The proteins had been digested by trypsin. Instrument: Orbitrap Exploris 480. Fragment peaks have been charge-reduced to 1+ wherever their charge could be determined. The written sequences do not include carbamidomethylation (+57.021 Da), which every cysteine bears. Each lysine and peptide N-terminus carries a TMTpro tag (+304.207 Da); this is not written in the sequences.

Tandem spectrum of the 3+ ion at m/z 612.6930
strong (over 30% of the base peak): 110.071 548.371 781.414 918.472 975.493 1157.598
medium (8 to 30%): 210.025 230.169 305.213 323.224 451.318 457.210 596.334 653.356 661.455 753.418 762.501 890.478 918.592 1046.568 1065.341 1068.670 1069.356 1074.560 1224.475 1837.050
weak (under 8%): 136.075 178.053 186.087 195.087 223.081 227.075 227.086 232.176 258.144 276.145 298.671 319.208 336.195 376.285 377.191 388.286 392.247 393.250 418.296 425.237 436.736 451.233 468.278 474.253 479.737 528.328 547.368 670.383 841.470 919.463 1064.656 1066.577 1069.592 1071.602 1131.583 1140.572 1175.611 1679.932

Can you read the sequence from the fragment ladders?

The 3+ precursor at m/z 612.6930 corresponds to a neutral mass of 1835.057 Da.

y series | from C-terminus | start H2O + H+ (19.018):
y1 451.318: +432.300 = K(+304.21)
y2 548.371: +97.053 = P
y3 661.455: +113.084 = L/I
y4 762.501: +101.046 = T
y? 918.592: +156.091 = a gap (could be R, or G + V, in either order)
From: last y ion; to: whole peptide (MH+); difference: 917.47 = a gap of unknown composition

Series: b; read from: N-terminus; start: a proton (1.007):
b1 468.278: +467.271 = Y with the terminal +304.21
b2 596.334: +128.056 = Q
b3 653.356: +57.022 = G
b4 781.414: +128.058 = Q
b5 918.472: +137.058 = H
b6 975.493: +57.021 = G
b7 1074.560: +99.067 = V
b8 1175.611: +101.051 = T
Delta mass, final b ion to full peptide (MH+ minus water): 642.44 = a gap of unknown composition

So the match is YQGQHGVTLPK, and its mass works out to 1835.055 Da. Note that the steps do not separate L from I.

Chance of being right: 99%
Peak assignments: 548.371: y2, 975.493: b6, 110.071: imm H, 781.414: b4, 1157.598: b8-H2O, 918.472: b5, 890.478: a5, 451.318: y1, 1074.560: b7, 653.356: b3, 305.213: tag ion, 753.418: a4, 918.592: y6, 1046.568: a7, 762.501: y4, 661.455: y3, 596.334: b2, 468.278: b1, 1175.611: b8, 195.087: int HG, 479.737: b6-NH3(2+), 186.087: int QG, 136.075: imm Y, 528.328: y7(2+), 258.144: int GVT